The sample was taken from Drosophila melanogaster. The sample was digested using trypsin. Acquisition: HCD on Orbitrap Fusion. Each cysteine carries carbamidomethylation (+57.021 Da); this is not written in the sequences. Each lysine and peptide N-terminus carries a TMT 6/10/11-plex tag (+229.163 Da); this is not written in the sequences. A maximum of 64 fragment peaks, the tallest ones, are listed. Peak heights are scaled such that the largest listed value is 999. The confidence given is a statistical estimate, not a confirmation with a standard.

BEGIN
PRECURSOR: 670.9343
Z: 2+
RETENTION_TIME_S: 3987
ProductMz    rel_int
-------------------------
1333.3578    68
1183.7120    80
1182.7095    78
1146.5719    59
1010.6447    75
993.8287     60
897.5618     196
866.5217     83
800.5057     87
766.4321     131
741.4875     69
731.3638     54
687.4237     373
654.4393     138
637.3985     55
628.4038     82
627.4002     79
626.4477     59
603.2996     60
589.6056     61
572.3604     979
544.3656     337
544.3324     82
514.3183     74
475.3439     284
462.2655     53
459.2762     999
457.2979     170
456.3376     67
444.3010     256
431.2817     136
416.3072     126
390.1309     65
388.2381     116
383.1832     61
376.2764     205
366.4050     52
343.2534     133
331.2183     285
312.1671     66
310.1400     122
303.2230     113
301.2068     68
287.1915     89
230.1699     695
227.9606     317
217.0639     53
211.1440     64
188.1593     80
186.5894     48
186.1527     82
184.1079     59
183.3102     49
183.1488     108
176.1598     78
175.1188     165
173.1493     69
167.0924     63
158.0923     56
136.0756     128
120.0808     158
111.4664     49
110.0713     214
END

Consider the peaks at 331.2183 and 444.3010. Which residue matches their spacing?
Delta = 113.0827; match: leucine or isoleucine (L/I) (residue mass 113.0841).

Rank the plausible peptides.
TLPLPDVK, confident, 99%

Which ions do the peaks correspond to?
230.1699 = cleaved tag; 303.2230 = a1; 331.2183 = b1; 376.2764 = y1; 416.3072 = a2; 444.3010 = b2; 475.3439 = y2; 572.3604 = y3-H2O; 626.4477 = a4; 654.4393 = b4; 687.4237 = y4; 800.5057 = y5; 866.5217 = b6; 897.5618 = y6; 1010.6447 = y7

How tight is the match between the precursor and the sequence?
The theoretical value, m/z 670.9313, yields a relative error of +4.4 ppm.

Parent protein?
Eukaryotic initiation factor 4B (eIF4B, Q7PLL3), residues 282 to 289.

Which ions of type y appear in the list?
y1, y2, y4, y5, y6 and y7.

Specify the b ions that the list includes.
b1, b2, b4 and b6.